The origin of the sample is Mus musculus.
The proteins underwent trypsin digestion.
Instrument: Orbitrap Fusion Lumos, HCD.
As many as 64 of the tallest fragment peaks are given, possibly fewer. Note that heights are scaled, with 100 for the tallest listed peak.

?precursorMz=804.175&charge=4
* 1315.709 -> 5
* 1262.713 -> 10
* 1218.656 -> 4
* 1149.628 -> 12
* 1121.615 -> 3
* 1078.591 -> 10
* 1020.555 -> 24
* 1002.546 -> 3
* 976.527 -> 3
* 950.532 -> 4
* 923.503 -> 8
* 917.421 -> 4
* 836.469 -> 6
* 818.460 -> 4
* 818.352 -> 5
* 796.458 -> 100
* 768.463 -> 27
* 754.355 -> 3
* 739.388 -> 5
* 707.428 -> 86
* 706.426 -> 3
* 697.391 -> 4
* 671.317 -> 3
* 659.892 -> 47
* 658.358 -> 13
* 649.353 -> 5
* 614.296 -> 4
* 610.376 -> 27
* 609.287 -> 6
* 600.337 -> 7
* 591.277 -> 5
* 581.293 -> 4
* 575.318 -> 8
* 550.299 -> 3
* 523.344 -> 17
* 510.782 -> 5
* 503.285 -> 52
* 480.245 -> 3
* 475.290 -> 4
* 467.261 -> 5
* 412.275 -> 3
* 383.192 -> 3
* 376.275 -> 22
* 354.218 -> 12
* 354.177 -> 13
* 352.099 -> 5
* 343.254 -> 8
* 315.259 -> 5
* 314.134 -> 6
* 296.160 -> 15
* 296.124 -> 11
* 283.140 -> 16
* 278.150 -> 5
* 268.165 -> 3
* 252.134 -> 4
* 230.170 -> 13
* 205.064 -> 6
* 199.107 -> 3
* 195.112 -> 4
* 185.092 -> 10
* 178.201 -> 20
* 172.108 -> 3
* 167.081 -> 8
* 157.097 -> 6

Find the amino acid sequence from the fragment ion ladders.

From precursor m/z 804.175 and charge 4+, the neutral mass comes to 3212.671 Da.

y ions read from the C-terminal end; the starting point is water plus a proton (19.018):
y1 376.275: +357.257 = K(+229.16)
y2 523.344: +147.069 = F
y3 610.376: +87.032 = S
y4 707.428: +97.052 = P
y5 836.469: +129.041 = E
y6 923.503: +87.034 = S
y7 1020.555: +97.052 = P
y9 1218.656: +198.101 = tentatively P + T, order unknown
y10 1315.709: +97.053 = P
Delta mass, final y ion to intact peptide (MH+): 1897.97 = residues not identified by this step

b ladder from the N-terminus, baseline proton = 1.007:
b1 343.254: +342.247 = L/I with the terminal +229.16
b2 503.285: +160.031 = C(+57.02)
b3 600.337: +97.052 = P
b4 697.391: +97.054 = P
b5 796.458: +99.067 = V
b7 950.532: +154.074 = tentatively G + P, order unknown
b8 1078.591: +128.059 = Q
b9 1149.628: +71.037 = A
b10 1262.713: +113.085 = L/I

From b 1262.713, y 1315.709 and the neutral mass: 636.26 = residues not identified by this step

These steps get as far as (tmt)-LC(cam)PPV(154.074 Da)QAL(636.26 Da)P(198.101 Da)PSEPSFK(tmt), leaving the gaps open. L = Leu or Ile.

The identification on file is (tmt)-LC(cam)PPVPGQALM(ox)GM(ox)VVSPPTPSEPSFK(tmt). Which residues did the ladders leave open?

154.074 = PG (calculated 154.074)
636.26 = M(ox)GM(ox)VVS (calculated 636.261)
198.101 = PT (calculated 198.100)
Calculated mass 3212.669 Da; observed 3212.671 Da.

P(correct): 99%
Fragment assignments: 157.097 internal SP-CO, 167.081 internal SP-H2O, 185.092 internal SP, 195.112 internal PP, 199.107 internal PT, 205.064 internal M(ox)G, 230.170 intact tag, 278.150 internal PPT-H2O, 283.140 internal PGQ, 296.124 internal PSE-H2O, 296.160 internal PPT, 314.134 internal PSE, 315.259 a1, 343.254 b1, 352.099 internal M(ox)GM(ox), 354.177 internal PGQA, 354.218 y4^2, 376.275 y1, 383.192 internal SPPT, 467.261 internal PGQAL, 475.290 a2, 480.245 internal PPTPS, 503.285 b2, 510.782 y7^2, 523.344 y2, 550.299 internal PVPGQA, 600.337 b3, 609.287 internal PPTPSE, 610.376 y3, 614.296 internal PGQALM(ox), 649.353 y10-H2O^2, 658.358 y10^2, 697.391 b4, 707.428 y4, 768.463 a5, 796.458 b5, 818.460 y5-H2O, 836.469 y5, 923.503 y6, 950.532 b7, 1002.546 y7-H2O, 1020.555 y7, 1078.591 b8, 1149.628 b9, 1218.656 y9, 1262.713 b10, 1315.709 y10